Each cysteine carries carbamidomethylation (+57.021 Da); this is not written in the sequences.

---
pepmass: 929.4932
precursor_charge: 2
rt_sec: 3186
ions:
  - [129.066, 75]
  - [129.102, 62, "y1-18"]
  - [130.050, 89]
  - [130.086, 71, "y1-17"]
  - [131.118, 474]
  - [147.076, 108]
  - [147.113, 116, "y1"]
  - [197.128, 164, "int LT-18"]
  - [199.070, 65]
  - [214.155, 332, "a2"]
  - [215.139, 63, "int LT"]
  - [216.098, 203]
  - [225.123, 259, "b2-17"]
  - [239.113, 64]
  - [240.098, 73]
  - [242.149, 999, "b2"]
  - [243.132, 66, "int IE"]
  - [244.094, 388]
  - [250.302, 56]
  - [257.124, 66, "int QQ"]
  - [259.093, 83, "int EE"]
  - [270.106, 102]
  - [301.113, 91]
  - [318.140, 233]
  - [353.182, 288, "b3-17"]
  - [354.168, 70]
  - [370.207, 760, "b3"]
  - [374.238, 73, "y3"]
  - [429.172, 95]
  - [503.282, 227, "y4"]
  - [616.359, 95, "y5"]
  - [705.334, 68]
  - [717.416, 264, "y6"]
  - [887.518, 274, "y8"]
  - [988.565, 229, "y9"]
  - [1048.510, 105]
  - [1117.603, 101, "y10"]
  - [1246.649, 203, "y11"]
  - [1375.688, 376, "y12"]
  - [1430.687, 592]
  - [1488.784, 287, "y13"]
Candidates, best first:
1) LQQIEEETGLTIEQVK: 99%
Modified residues: none
Elemental formula: C80H136N20O30
Explained intensity: 65%
Backbone bonds with an ion: 12 of 15
Species: Escherichia coli
Neutral mass: 1856.972 Da
Order taken from the database: L1-Q2, G9-L10, Q14-V15

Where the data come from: The sample was taken from Escherichia coli. Experimental condition: run type: fraction series; material: cells; pool: peptides of all growth temperatures (37°C and 42°C); extract: high pH reversed-phase peptide fraction. The protease used was trypsin. Acquisition was done on Q Exactive.